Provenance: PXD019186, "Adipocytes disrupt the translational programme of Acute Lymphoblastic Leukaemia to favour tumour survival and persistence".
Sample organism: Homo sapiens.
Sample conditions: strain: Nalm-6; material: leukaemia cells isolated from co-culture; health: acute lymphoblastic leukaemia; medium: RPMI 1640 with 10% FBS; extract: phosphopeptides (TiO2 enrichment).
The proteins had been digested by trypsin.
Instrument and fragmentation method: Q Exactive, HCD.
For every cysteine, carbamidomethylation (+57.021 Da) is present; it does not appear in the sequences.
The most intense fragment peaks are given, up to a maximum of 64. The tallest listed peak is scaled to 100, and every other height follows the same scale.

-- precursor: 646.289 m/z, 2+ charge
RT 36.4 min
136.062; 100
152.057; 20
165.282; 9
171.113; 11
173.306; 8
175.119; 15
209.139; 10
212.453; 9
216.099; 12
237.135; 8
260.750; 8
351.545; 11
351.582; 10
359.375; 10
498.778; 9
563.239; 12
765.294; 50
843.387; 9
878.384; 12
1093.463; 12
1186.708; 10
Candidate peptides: {"TPSQLSDNNCR": "very strong, 99%"}
Modifications: only the fixed ones | Explained intensity: 34% | Bond coverage: 6 of 10 | Protein: Vacuolar protein sorting-associated protein 26B (VPS26B, Q4G0F5) | Observed mass: 1290.563 Da
Peak identities:
136.062; 100 "n/a"
152.057; 20 "n/a"
165.282; 9 "n/a"
171.113; 11 "a(2)"
173.306; 8 "n/a"
175.119; 15 "y(1)"
209.139; 10 "n/a"
212.453; 9 "n/a"
216.099; 12 "n/a"
237.135; 8 "n/a"
260.750; 8 "n/a"
351.545; 11 "n/a"
351.582; 10 "n/a"
359.375; 10 "n/a"
498.778; 9 "n/a"
563.239; 12 "y(4)"
765.294; 50 "y(6)"
843.387; 9 "b(8)"
878.384; 12 "y(7)"
1093.463; 12 "y(9)"
1186.708; 10 "n/a"